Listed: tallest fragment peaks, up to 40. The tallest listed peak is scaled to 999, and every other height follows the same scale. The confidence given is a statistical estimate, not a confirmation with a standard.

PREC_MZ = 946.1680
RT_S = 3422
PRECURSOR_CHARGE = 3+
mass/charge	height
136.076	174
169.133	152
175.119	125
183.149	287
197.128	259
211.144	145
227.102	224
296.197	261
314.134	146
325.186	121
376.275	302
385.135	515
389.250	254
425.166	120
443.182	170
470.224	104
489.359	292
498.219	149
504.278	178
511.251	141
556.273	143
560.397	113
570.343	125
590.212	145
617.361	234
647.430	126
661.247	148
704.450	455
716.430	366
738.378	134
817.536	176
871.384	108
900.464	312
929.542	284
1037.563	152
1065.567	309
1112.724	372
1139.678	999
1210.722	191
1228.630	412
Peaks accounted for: 175.119 y1, 314.134 int. PES, 325.186 int. PIN, 389.250 y3, 504.278 y4, 556.273 b6, 570.343 y10²⁺, 590.212 int. PESEM[+15.9949], 617.361 y5, 661.247 int. PESEM[+15.9949]A, 716.430 y6, 738.378 b8-H2O, 900.464 y16²⁺, 929.542 y8, 1037.563 b11, 1139.678 y10, 1210.722 y11
Rank 1: LGGDNVSIAPIPESEM[+15.9949]APINVVLDTLR
How sure: high
Competing matches: n/a
PTMs: oxidation on M16
Formula: C123H206N32O42S
Precursor mass error: +4.7 ppm
Bond coverage: 10 of 26
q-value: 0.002
Precursor neutral mass: 2835.482 Da
Stretches of unproven order: L1-V6, S7-I11, P12-M16, P18-I19, N20-V21, T25-L26

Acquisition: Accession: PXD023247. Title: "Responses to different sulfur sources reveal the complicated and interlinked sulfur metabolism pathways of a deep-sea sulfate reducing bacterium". The sample is from Oceanidesulfovibrio marinus. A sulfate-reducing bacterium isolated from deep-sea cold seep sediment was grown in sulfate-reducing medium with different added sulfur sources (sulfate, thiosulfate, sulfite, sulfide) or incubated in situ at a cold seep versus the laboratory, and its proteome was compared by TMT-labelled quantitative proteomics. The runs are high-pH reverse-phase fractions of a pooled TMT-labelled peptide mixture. Proteins were cut into peptides with trypsin. Mass spectrometer Q Exactive Plus, fragmentation HCD.